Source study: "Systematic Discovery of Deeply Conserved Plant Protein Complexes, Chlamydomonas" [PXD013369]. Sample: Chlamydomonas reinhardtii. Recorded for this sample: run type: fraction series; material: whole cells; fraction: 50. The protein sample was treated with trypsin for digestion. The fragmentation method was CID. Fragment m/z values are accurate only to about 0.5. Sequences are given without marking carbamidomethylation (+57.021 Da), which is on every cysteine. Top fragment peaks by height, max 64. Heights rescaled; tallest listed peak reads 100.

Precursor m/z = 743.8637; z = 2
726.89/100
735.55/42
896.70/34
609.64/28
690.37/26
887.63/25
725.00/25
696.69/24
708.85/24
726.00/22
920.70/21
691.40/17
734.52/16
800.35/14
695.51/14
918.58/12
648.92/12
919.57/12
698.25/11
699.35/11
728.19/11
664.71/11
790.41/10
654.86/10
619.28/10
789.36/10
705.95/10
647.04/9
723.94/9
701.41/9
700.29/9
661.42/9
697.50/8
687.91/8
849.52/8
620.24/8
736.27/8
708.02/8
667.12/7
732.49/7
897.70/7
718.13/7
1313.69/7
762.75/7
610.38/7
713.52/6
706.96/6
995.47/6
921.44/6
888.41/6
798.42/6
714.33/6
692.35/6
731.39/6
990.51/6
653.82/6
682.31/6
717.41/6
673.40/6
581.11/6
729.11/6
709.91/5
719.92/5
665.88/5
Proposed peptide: PGDGGGGAEVAGSATKR
Probability: 0.99
Next best: -
PTMs: none; Elemental formula: C59H99N21O24; Monoisotopic mass: 1485.7172 Da; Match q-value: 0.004; Source protein: Cyclin-like domain-containing protein (CHLRE_14g632783v5, A0A2K3CYT7); Protein positions: 48-64; Neutral mass: 1485.713 Da; Stretches of unproven order: G2-D3, G4-A8, G12-R17
Peaks accounted for:
609.64,y14 2+
619.28,y6
673.40,y7-NH3
690.37,y7
695.51,y16 2+
698.25,b9
789.36,y8
918.58,y9